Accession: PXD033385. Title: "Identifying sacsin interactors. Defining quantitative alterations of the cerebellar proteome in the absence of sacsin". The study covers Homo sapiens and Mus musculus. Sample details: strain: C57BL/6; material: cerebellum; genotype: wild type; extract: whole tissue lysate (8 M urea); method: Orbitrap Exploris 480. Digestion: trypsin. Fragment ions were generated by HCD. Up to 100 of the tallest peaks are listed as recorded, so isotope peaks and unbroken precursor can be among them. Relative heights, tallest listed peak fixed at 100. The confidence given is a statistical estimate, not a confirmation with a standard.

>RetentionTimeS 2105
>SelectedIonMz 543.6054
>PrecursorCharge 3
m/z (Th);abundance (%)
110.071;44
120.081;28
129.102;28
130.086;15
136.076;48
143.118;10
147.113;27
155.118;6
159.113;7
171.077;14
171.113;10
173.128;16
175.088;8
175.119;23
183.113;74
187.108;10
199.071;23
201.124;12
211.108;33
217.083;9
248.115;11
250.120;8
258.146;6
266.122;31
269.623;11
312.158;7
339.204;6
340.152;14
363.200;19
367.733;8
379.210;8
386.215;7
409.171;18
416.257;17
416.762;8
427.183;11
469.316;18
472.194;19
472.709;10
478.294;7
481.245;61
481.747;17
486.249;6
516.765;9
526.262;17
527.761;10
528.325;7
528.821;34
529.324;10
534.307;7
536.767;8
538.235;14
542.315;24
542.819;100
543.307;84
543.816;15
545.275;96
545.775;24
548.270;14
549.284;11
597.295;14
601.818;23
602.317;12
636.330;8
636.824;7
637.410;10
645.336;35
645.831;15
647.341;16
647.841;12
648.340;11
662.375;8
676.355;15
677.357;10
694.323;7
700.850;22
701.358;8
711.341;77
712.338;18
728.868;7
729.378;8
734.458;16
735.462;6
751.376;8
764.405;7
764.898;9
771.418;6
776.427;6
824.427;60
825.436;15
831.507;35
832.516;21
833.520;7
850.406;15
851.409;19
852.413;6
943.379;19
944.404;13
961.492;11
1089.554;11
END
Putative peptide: (pyro)-EVESIGAHLNAYSTR
Chance of being right: 0.70
Other candidates: none in contention
Neutral mass: 1627.794 Da
Peak annotations: 110.071 [imm. H], 136.076 [imm. Y], 143.118 [IG-CO internal], 171.113 [IG internal], 173.128 [SI-CO internal], 175.119 [y1], 183.113 [a2], 199.071 [ES-H2O internal], 201.124 [SI internal], 211.108 [b2], 217.083 [ES internal], 258.146 [SIG internal], 312.158 [a3], 340.152 [b3], 363.200 [y3], 379.210 [IGAH internal], 409.171 [b4-H2O], 427.183 [b4], 481.245 [y8 2+], 481.747 [y8 2+ isotope], 516.765 [b10 2+], 526.262 [y4], 536.767 [y10-NH3 2+], 545.275 [y10 2+], 545.775 [y10 2+ isotope], 597.295 [b6], 601.818 [y11 2+], 602.317 [y11 2+ isotope], 636.330 [y12-H2O 2+], 636.824 [y12-NH3 2+], 645.336 [y12 2+], 694.323 [y6-NH3], 700.850 [y13-H2O 2+], 701.358 [y13-H2O 2+ isotope], 711.341 [y6], 712.338 [y6 isotope], 824.427 [y7], 825.436 [y7 isotope], 961.492 [y8], 1089.554 [y10]